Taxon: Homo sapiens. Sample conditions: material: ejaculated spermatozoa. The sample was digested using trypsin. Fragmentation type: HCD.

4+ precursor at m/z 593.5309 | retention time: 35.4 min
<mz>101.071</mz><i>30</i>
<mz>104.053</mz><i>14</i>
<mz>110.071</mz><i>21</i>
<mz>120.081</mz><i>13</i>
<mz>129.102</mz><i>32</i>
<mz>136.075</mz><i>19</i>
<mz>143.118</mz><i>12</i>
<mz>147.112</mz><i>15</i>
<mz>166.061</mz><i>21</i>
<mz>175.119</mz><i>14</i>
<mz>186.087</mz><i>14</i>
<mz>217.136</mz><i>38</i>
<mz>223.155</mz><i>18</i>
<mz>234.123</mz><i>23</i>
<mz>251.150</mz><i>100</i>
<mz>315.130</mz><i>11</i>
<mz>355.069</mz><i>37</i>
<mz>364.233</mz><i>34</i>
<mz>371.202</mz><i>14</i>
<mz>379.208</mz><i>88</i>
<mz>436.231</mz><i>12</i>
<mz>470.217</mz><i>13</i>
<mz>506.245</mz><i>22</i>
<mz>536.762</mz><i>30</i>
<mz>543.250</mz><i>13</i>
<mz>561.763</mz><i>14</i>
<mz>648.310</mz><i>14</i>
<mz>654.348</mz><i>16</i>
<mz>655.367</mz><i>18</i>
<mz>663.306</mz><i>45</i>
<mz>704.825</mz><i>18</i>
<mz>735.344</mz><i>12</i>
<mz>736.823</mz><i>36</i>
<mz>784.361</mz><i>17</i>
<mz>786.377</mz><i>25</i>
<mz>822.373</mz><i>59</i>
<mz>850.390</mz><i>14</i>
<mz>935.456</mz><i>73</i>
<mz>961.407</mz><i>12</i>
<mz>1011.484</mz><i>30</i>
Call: MLQGELGGIM(+15.99)GQEPENKGDHSK
Assignment confidence: 90%
Also possible: none in contention
Precursor error: +0.0 ppm
Order not fixed by the main ion series: M1-L6, G11-E13, P14-K17, G18-D19, H20-S21
Fragment assignments: 147.11 is y1+, 371.20 is y3+, 543.25 is y5+, 1011.48 is y9+, 506.25 is y9++, 663.31 is y12++, 736.82 is y13++, 850.39 is y16++, 786.38 is b8+, 129.10 is y1-H2O+, 561.76 is y10-H2O++, 704.83 is y13-CH4SO++, 784.36 is y14-H2O++, 217.14 is a2+, 315.13 is internal QGE, 101.07 is imm(Q), 104.05 is imm(M), 110.07 is imm(H)